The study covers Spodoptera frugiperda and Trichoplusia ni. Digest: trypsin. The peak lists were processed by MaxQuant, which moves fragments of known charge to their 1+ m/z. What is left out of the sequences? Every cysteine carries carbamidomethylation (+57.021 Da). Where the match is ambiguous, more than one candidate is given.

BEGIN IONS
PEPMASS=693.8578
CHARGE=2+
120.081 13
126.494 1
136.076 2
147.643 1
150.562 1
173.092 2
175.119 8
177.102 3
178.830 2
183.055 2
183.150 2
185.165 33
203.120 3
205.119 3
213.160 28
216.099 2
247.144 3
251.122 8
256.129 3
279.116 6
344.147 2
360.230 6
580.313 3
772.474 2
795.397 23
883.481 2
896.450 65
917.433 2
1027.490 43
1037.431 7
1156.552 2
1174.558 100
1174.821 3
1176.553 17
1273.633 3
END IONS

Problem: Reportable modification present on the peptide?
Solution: None.

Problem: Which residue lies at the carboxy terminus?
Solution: Arginine [R].

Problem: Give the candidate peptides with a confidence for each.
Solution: IVFMTTNYLER (secure, 99%)

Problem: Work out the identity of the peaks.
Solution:
120.081 → immonium F
136.076 → immonium Y
175.119 → y1
185.165 → a2
213.160 → b2
216.099 → TN internal
247.144 → VF internal
251.122 → FM-CO internal
279.116 → FM internal
360.230 → b3
580.313 → y4
795.397 → y6
896.450 → y7
1027.490 → y8
1156.552 → y9-H2O
1174.558 → y9
1273.633 → y10

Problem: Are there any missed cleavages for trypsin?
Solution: None were missed.

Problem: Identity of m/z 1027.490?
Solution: m/z 1027.490: y8, the last 8 residues (MTTNYLER), charge 1+.

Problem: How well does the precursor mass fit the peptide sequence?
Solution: Theoretical m/z 693.8579; mass error -0.2 ppm.

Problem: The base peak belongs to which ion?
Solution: Peak at m/z 1174.558, assigned y9: the last 9 residues (FMTTNYLER), charge 1+.